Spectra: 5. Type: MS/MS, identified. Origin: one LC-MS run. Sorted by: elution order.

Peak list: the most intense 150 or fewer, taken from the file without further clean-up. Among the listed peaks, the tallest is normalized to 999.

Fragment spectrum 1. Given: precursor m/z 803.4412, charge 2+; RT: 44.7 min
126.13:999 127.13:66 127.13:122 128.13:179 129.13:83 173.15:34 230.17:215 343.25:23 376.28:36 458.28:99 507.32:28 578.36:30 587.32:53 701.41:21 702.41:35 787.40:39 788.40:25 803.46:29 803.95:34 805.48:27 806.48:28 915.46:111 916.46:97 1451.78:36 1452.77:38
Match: [TMT6plex]-LDEAEQIAMK[TMT6plex] (confidence 0.90)
Marked peaks: 126.13 [tag reporter], 127.13 [tag reporter], 127.13 [tag reporter], 128.13 [tag reporter], 129.13 [tag reporter], 230.17 [tag ion], 343.25 [b1], 376.28 [y1], 458.28 [b2], 507.32 [y2], 578.36 [y3], 587.32 [b3], 787.40 [b5], 788.40 [b5 isotope], 915.46 [b6], 916.46 [b6 isotope]

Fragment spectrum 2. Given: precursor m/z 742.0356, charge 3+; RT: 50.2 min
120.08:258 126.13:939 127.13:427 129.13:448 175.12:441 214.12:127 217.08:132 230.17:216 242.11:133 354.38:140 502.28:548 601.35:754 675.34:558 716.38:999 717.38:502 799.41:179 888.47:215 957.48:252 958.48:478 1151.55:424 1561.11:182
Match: [TMT6plex]-GTGGVDTASVGGVFDISNADR (confidence 0.90)
Marked peaks: 120.08 [F immonium], 126.13 [tag reporter], 127.13 [tag reporter], 129.13 [tag reporter], 175.12 [y1], 214.12 [internal GGV], 217.08 [internal DT], 230.17 [tag ion], 502.28 [b4], 601.35 [b5], 675.34 [y6], 716.38 [b6], 717.38 [b6 isotope], 799.41 [b7-H2O], 888.47 [b8], 957.48 [b9-H2O]

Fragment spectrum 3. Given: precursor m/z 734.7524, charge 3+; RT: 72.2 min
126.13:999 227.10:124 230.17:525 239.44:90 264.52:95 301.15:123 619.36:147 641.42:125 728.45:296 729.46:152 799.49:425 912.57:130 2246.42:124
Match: [TMT6plex]-ILNASAIPEGQFIENK[TMT6plex] (confidence 0.90)
Marked peaks: 126.13 [tag reporter], 227.10 [internal PE], 230.17 [tag ion], 619.36 [y3], 641.42 [b4], 728.45 [b5], 729.46 [b5 isotope], 799.49 [b6], 912.57 [b7]

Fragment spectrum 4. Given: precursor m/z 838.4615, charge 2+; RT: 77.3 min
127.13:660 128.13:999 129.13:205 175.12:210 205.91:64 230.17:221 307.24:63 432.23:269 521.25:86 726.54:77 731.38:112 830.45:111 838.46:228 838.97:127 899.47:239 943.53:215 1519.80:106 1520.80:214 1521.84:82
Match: [TMT6plex]-SDIGEVLLVGGMTR (confidence 0.90)
Marked peaks: 127.13 [tag reporter], 128.13 [tag reporter], 129.13 [tag reporter], 175.12 [y1], 230.17 [tag ion], 432.23 [b2], 521.25 [y5], 731.38 [b5], 830.45 [b6], 838.46 [parent²⁺], 838.97 [parent²⁺ isotope], 943.53 [b7]

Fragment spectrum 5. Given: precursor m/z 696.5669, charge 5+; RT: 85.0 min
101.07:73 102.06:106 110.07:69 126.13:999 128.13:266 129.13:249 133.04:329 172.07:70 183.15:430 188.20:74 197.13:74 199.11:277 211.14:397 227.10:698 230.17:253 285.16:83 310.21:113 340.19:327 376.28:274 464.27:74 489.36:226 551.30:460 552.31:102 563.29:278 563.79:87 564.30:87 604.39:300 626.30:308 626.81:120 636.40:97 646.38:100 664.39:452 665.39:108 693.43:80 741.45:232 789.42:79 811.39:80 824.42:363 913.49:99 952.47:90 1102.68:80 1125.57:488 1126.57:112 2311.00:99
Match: [TMT6plex]-YASIC[Carbamidomethyl]QQNGLVPIVEPEILPDGDHDLK[TMT6plex] (confidence 0.90)
Marked peaks: 101.07 [Q immonium], 102.06 [E immonium], 110.07 [H immonium], 126.13 [tag reporter], 128.13 [tag reporter], 129.13 [tag reporter], 133.04 [C(cam) immonium], 172.07 [internal NG], 183.15 [internal PI-CO], 197.13 [internal VP], 199.11 [internal EP-CO], 211.14 [internal PI], 227.10 [internal EP], 230.17 [tag ion], 285.16 [internal NGL], 310.21 [internal LVP], 340.19 [internal PEI], 376.28 [y1], 464.27 [b2], 489.36 [y2], 551.30 [b3], 552.31 [b3 isotope], 563.29 [y8²⁺], 563.79 [y8²⁺ isotope], 564.30 [y8²⁺ 2nd isotope], 604.39 [y3], 636.40 [a4], 646.38 [b4-H2O], 664.39 [b4], 665.39 [b4 isotope], 741.45 [y4], 789.42 [y12²⁺], 824.42 [b5], 913.49 [y6], 952.47 [b6], 1125.57 [y8], 1126.57 [y8 isotope]

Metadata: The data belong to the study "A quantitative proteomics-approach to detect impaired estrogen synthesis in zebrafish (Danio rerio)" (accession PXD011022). The sample analysed here came from Danio rerio. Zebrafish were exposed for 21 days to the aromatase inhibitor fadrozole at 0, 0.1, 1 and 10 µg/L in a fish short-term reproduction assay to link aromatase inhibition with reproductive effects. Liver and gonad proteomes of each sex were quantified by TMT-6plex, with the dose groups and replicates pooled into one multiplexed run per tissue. Sample details: material: liver; time: 21 days exposure. Digestion enzyme: trypsin. The instrument used was Q Exactive.